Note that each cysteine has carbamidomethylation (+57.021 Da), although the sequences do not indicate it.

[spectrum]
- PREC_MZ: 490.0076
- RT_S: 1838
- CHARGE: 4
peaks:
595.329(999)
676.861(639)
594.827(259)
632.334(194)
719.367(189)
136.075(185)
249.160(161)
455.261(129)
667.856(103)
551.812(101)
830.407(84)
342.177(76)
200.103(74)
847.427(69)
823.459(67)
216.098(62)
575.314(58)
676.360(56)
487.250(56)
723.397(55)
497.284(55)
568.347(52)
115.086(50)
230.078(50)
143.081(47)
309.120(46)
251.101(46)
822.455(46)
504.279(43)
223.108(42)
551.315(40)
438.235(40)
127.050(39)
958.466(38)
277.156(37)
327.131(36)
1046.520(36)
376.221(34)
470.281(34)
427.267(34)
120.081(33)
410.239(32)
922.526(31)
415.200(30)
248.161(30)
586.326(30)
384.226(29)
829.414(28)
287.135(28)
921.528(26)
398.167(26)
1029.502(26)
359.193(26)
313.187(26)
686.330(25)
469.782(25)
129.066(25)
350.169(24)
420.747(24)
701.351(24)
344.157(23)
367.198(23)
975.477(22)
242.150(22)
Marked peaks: 248.161: y2, 376.221: y3, 504.279: y4, 575.314: y5, 632.334: y6, 719.367: y7, 847.427: y8, 975.477: y9, 1046.520: y10, 143.081: b2, 342.177: b4, 455.261: b5, 568.347: b6, 359.193: y3-NH3, 487.250: y4-NH3, 701.351: y7-H2O, 829.414: y8-H2O, 958.466: y9-NH3, 1029.502: y10-NH3, 686.330: y13-H2O^2+, 438.235: b5-NH3, 551.315: b6-NH3, 115.086: a2, 427.267: a5, 216.098: int(SGA), 287.135: int(SQA), 313.187: int(AQL), 344.157: int(QSQ), 384.226: int(AAQL)
Peptide matches:
* AAAQLLQSQAQQSGAQQTK (confidence 0.99)
Bond coverage: 13 of 18 | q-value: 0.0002 | Protein's organism: Rattus norvegicus | Order not shown by the fragments: A3-Q4, Q7-Q9, T18-K19

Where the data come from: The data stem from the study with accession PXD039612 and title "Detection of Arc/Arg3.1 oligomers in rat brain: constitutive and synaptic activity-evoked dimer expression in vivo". The sample was sourced from Rattus norvegicus. The digest was prepared with trypsin. Acquisition details: instrument Orbitrap Exploris 480, fragmentation HCD.